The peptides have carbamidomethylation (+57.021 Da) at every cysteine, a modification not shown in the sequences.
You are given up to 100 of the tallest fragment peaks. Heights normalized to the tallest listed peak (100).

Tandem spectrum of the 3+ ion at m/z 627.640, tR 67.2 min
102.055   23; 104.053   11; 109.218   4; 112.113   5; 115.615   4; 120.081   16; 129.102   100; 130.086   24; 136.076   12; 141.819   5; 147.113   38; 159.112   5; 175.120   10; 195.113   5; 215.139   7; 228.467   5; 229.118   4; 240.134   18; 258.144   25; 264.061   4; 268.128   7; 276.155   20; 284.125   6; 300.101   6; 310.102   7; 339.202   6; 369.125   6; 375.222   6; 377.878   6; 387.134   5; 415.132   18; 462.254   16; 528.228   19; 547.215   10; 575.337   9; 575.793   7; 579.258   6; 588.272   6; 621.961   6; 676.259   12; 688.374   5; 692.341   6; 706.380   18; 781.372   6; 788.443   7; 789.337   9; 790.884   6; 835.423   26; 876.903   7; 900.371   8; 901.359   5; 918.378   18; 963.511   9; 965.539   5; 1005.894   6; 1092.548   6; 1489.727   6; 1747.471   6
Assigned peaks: 147.113 is y1 +K; 276.155 is y2 +E; 375.222 is y3 +V; 462.254 is y4 +S; 575.337 is y5 +L; 706.380 is y6 +M; 835.423 is y7 +E; 963.511 is y8 +K; 1092.548 is y9 +E; 790.884 is y13++; 876.903 is y15++ +GD; 547.215 is b5; 676.259 is b6 +E; 789.337 is b7 +L; 918.378 is b8 +E; 588.272 is b10++ +KE; 129.102 is y1-H2O; 130.086 is y1-NH3; 258.144 is y2-H2O; 688.374 is y6-H2O; 284.125 is b3-NH3; 900.371 is b8-H2O; 901.359 is b8-NH3; 579.258 is b10-H2O++; 621.961 is precursor-NH3+++; 229.118 is int(VE); 102.055 is imm E; 104.053 is imm M
Peptide call: KGDMDELEKEMLSVEK, 99%
Calculated mass: 1879.8907 Da | Explained intensity: 66% | Backbone bonds with an ion: 13 of 15 | Protein: Structural maintenance of chromosomes protein 1A (SMC1A, Q14683) | Organism: Homo sapiens | Residues whose order the peaks leave open: G2-D3, M4-D5

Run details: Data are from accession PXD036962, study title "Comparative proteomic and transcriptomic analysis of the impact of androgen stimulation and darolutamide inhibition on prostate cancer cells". The sample was sourced from Homo sapiens. Recorded for this sample: strain: VCaP; material: prostate cancer cell line. Digestion was done with trypsin. Fragmentation by HCD; spectra measured on Q Exactive Plus.